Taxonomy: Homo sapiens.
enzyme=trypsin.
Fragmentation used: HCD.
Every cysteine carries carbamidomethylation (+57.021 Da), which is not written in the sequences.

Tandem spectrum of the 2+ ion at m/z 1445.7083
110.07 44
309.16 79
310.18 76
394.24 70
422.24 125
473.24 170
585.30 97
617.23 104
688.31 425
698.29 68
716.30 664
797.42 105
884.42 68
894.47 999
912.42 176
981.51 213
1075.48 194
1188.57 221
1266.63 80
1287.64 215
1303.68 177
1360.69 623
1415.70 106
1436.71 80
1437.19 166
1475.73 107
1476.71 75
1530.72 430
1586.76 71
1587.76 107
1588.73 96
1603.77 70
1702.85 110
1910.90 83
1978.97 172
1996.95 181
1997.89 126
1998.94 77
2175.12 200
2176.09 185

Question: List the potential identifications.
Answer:
#1 VSGDYGHPVYIVQDGPPQSPPNIYYK | 99%

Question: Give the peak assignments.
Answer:
110.07  imm(H)
309.16  int. PPN
310.18  y2
422.24  int. PPNI
473.24  y3
585.30  int. PPNIY
688.31  a7
698.29  b7-H2O
716.30  b7
797.42  y6
884.42  a9
894.47  y7
912.42  b9
981.51  y8
1075.48  b10
1188.57  b11
1266.63  y22(2+)
1287.64  b12
1303.68  y11
1360.69  y12
1415.70  b13
1436.71  parent-H2O(2+)
1437.19  parent-NH3(2+)
1475.73  y13
1530.72  b14
1586.76  y14-NH3
1587.76  b15
1603.77  y14
1702.85  y15
1978.97  y17
1996.95  b19
2175.12  y19

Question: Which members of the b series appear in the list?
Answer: b7, b9, b10, b11, b12, b13, b14, b15 and b19.